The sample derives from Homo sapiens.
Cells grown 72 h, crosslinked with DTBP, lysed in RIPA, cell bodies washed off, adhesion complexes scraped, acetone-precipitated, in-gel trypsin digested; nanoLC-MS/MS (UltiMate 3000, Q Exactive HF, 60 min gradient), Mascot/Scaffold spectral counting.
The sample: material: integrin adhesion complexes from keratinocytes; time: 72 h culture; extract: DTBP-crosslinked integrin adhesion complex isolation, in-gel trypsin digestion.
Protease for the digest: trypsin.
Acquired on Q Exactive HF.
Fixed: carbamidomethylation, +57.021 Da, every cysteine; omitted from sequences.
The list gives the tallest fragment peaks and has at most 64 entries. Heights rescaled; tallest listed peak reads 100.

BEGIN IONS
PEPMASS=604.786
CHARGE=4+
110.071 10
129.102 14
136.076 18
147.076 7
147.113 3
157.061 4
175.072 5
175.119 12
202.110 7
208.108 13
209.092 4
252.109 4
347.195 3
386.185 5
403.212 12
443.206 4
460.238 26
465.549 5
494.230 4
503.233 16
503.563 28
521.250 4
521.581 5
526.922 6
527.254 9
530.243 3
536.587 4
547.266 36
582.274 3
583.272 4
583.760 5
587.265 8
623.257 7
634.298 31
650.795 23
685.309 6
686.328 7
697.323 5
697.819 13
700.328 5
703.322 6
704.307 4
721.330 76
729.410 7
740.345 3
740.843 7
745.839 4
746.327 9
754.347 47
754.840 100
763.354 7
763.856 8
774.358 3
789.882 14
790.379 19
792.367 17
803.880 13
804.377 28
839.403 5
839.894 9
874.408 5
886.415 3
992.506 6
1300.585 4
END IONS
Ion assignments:
175.119,y1 +R
403.212,y3 +PM
202.110,y3(2+)
460.238,y4 +G
547.266,y5 +S
634.298,y6 +S
721.330,y7 +S
792.367,y8 +A
763.354,b12(2+)
386.185,y3-17
443.206,y4-17
530.243,y5-17
703.322,y7-18
704.307,y7-17
774.358,y8-18
874.408,y9-17
208.108,b2-18
209.092,b2-17
623.257,b5-17
583.272,b9-18(2+)
583.760,b9-17(2+)
697.323,b11-18(2+)
697.819,b11-17(2+)
754.347,b12-18(2+)
754.840,b12-17(2+)
803.880,b13-18(2+)
804.377,b13-17(2+)
839.403,b14-18(2+)
839.894,b14-17(2+)
147.076,internal SS-28
157.061,internal SS-18
175.072,internal SS
252.109,internal HN
110.071,H immonium
136.076,Y immonium
763.856,b12(2+)+i
Best match: QPHNYYSHRVENVASSSGPMR [very high, 99%]
Monoisotopic mass: 2415.1138 Da
Explained intensity: 71%
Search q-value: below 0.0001
Source protein: Laminin subunit beta-3 (LAMB3, Q13751)
Residues: 73-93
Measured neutral mass: 2415.115 Da